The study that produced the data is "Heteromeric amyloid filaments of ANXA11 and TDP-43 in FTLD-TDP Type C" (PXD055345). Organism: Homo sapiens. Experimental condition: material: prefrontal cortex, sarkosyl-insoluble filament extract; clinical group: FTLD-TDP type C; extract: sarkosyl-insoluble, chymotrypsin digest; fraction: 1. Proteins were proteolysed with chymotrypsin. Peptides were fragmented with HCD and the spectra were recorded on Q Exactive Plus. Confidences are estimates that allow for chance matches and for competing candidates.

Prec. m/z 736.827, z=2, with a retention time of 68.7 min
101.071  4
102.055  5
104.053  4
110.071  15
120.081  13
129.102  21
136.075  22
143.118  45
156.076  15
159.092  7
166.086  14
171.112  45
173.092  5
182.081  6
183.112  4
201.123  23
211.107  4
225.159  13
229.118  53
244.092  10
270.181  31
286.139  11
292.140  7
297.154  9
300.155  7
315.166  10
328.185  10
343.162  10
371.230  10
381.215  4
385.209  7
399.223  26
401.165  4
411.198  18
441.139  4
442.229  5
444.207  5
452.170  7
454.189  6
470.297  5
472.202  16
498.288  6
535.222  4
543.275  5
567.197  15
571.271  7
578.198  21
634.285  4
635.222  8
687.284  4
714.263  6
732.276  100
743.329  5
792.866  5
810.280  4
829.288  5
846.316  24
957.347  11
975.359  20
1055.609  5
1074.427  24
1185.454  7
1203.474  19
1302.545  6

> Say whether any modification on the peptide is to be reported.
Yes, report carbamidomethylation on C11.

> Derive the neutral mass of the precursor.
1471.639 Da, calculated as (m/z − 1.00728) × 2.

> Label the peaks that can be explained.
ion	m/z
immonium E	102.055
immonium H	110.071
immonium F	120.081
a2	143.118
y1	166.086
b2	171.112
int VE-CO	201.123
int VE-H2O	211.107
int VE	229.118
int EN	244.092
b3	270.181
int PGH	292.140
int VEV	328.185
int VEN	343.162
a4	371.230
b4-H2O	381.215
b4	399.223
y3	441.139
int PGHC(cam)	452.170
a5	470.297
int EVEN	472.202
b5	498.288
int PGHC(cam)D	567.197
y4	578.198
y5	635.222
y6-H2O	714.263
y6	732.276
y7-NH3	829.288
y7	846.316
y8-H2O	957.347
y8	975.359
y9	1074.427
y10-H2O	1185.454
y10	1203.474
y11	1302.545

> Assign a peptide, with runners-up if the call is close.
GIVEVENPGHC(cam)DF
Probability correct: 0.99